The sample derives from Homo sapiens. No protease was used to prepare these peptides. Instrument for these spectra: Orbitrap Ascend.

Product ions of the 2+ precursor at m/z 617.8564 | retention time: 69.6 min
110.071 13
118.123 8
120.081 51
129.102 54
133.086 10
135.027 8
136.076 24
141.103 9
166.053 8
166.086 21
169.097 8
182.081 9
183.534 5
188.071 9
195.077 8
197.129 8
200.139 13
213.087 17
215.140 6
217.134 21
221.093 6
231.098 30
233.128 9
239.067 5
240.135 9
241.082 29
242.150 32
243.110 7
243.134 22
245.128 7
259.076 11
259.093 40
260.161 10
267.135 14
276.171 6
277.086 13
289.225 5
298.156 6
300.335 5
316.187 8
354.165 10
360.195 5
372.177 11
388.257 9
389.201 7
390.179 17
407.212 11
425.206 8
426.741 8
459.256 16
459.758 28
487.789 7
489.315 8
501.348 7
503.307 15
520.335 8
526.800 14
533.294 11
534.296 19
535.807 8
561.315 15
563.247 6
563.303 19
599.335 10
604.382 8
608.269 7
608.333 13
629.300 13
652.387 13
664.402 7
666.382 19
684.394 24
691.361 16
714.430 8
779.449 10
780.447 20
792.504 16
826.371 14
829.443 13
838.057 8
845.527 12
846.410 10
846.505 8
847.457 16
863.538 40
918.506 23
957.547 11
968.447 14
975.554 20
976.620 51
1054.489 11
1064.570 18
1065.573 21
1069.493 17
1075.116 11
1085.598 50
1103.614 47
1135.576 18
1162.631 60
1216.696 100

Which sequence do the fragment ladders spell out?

For the precursor at m/z 617.8564 in charge state 2+, the neutral mass is 1233.698 Da.

y series, read from the C-terminus, beginning at water plus a proton (19.018):
y2 260.161: +241.143 = a mass that would fit L/I + Q
y3 388.257: +128.096 = K
y5 664.402: +276.145 = a mass that would fit L/I + Y
y6 792.504: +128.102 = K
y7 863.538: +71.034 = A
y8 976.620: +113.082 = L/I
Step from the last y ion to MH+: 258.09 = possibly E + E

In the b series, reading runs from the N-terminus and begins at a proton (1.007):
b2 259.093: +258.086 = possibly E + E
b3 372.177: +113.084 = L/I
b(n) 684.394: +312.217 = possibly R + R
b(n) 847.457: +163.063 = Y
b(n) 975.554: +128.097 = K
b(n) 1103.614: +128.060 = Q
End of the b ladder to MH+ - H2O: 113.08 = L/I

From b 684.394, y 664.402 and the neutral mass: 113.08 = L/I

Sequence with mass gaps: [gap 258.086]LAKLYKQL. L = Leu or Ile.

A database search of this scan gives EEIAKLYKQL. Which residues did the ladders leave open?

258.086 = EE (calculated 258.085)
Its calculated mass is 1233.697 Da, and the precursor gives 1233.698.

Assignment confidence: 99%
Labelled peaks:
260.16,y2
388.26,y3
664.40,y5
792.50,y6
863.54,y7
976.62,y8
259.09,b2
372.18,b3
684.39,b6
847.46,b7
975.55,b8
1103.61,b9
242.15,y2-H2O
243.13,y2-NH3
534.30,y4-NH3
846.51,y7-NH3
241.08,b2-H2O
354.17,b3-H2O
425.21,b4-H2O
666.38,b6-H2O
829.44,b7-H2O
957.55,b8-H2O
1085.60,b9-H2O
231.10,a2
136.08,Imm-Y